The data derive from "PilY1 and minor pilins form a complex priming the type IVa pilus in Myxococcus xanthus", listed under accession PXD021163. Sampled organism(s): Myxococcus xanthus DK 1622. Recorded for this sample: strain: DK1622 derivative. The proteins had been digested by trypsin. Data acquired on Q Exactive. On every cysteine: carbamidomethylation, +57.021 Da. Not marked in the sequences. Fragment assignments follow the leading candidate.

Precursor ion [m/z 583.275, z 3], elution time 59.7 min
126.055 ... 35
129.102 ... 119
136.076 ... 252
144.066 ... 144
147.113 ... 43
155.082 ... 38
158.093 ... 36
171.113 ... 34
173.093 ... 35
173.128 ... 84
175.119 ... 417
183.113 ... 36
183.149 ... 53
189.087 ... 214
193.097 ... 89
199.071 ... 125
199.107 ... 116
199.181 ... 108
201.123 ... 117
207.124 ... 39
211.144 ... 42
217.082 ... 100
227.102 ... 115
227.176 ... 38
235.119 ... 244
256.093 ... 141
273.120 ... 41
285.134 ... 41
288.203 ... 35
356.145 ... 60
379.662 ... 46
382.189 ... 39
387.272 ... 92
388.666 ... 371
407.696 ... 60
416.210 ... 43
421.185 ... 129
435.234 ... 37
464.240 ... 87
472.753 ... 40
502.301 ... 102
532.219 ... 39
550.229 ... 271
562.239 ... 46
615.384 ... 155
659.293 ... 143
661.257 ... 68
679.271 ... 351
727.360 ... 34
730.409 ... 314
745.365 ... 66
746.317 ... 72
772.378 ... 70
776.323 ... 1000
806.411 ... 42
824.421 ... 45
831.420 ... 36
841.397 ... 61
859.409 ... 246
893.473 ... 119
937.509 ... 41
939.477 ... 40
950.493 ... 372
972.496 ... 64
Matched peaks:
175.119: y(1) +R
421.185: y(3) +MD
550.229: y(4) +E
679.271: y(5) +E
776.323: y(6) +P
388.666: y(6)^2
201.123: b(2) +LS
435.234: b(4) +PH
745.365: b(6) +FY
859.409: b(7) +N
972.496: b(8) +L
158.093: y(1)-NH3
273.120: y(2)-NH3
532.219: y(4)-H2O
661.257: y(5)-H2O
379.662: y(6)-H2O^2
183.113: b(2)-H2O
727.360: b(6)-H2O
841.397: b(7)-H2O
173.128: a(2)
183.149: internal LP-CO
199.107: internal PE-CO
207.124: internal PH-CO
211.144: internal LP
227.102: internal PE
235.119: internal PH
285.134: internal HF
356.145: internal PEE
382.189: internal PHF
562.239: internal HFYN
659.293: internal PHFYN
772.378: internal PHFYNL
136.076: Y immonium
Assignment: LSPHFYNLPEEMDR 99%
Elemental formula: C78H114N20O24S; Calculated mass: 1746.8036 Da; Share of listed intensity explained: 62%; From protein: Aminotransferase, class V (MXAN_1570, Q1DC01); Residues: 355-368; Protein's organism: Myxococcus xanthus; Residues the ladder does not order: L1-S2, P3-H4, F5-Y6, M12-D13